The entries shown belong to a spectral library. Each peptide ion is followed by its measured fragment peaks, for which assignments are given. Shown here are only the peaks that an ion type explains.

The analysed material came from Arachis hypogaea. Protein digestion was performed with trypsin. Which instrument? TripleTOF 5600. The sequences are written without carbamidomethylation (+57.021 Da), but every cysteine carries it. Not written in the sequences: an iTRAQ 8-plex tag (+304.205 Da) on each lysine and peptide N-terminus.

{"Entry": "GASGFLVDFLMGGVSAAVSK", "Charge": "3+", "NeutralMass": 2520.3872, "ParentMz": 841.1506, "ions": {"310.204": [20, "y3-H2O²⁺"],"328.187": [26, "internal LVD"],"362.233": [48, "b1"],"433.267": [40, "b2"],"451.316": [74, "y1"],"520.302": [24, "b3"],"538.348": [61, "y2"],"577.317": [44, "b4"],"637.422": [35, "y3"],"724.406": [100, "b5"],"866.521": [41, "y6"],"936.562": [78, "b7"],"1051.576": [33, "b8"],"1079.646": [23, "y9"],"1198.656": [31, "b9"],"1311.731": [15, "b10"]}}
Confidence: very strong, 99%

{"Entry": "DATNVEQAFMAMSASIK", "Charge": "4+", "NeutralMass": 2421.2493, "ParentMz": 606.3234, "ions": {"350.152": [14, "internal AFM"],"420.234": [35, "b1"],"451.318": [100, "y1"],"491.280": [27, "b2"],"574.307": [12, "b3-H2O"],"592.329": [10, "b3"],"651.437": [24, "y3"],"688.356": [8, "b4-H2O"],"706.376": [33, "b4"],"777.438": [9, "a5"],"805.430": [28, "b5"],"809.508": [15, "y5"],"1011.583": [9, "y7"]}}
Confidence: very strong, 99%

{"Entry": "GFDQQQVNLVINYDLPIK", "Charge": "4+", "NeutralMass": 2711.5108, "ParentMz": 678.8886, "ions": {"327.206": [24, "internal VNL"],"362.237": [18, "b1"],"392.180": [7, "internal YDL"],"393.141": [14, "internal NYD"],"451.320": [100, "y1"],"506.228": [14, "internal INYD"],"509.300": [9, "b2"],"564.411": [23, "y2"],"624.329": [25, "b3"],"661.461": [82, "y3"],"752.402": [23, "b4"],"852.459": [9, "a5"],"880.450": [47, "b5"],"889.575": [12, "y5"],"1008.504": [31, "b6"],"1079.578": [7, "a7"],"1107.570": [10, "b7"],"1203.603": [7, "b8-H2O"],"1204.614": [8, "b8-NH3"],"1221.612": [7, "b8"],"1279.761": [8, "y8"]}}
Confidence: very strong, 99%

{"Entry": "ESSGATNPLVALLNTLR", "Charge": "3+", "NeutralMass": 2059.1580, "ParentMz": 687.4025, "ions": {"175.119": [45, "y1"],"305.213": [31, "intact tag"],"389.256": [18, "y3"],"434.253": [72, "b1"],"450.292": [19, "y8²⁺"],"503.300": [75, "y4"],"521.293": [41, "b2"],"598.362": [19, "y5-H2O"],"599.346": [19, "y5-NH3"],"608.323": [36, "b3"],"647.336": [26, "b4-H2O"],"665.344": [100, "b4"],"736.386": [87, "b5"],"800.492": [38, "y7"],"819.424": [69, "b6-H2O"],"837.422": [25, "b6"],"899.583": [63, "y8"],"933.454": [33, "b7-H2O"],"951.479": [78, "b7"],"1012.654": [33, "y9"],"1143.615": [16, "b9-H2O"]}}
Confidence: very strong, 99%

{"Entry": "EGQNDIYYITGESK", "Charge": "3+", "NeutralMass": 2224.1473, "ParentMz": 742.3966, "ions": {"434.248": [25, "b1"],"451.319": [100, "y1"],"461.264": [21, "y6-NH3²⁺"],"538.359": [44, "y2"],"649.373": [20, "y3-H2O"],"667.403": [23, "y3"],"724.427": [75, "y4"],"825.456": [52, "y5"],"848.404": [31, "b5"],"920.533": [19, "y6-H2O"],"933.512": [19, "a6"],"938.562": [39, "y6"],"961.502": [59, "b6"],"1124.536": [33, "b7"],"1264.702": [32, "y8"],"1287.637": [59, "b8"]}}
Confidence: very strong, 99%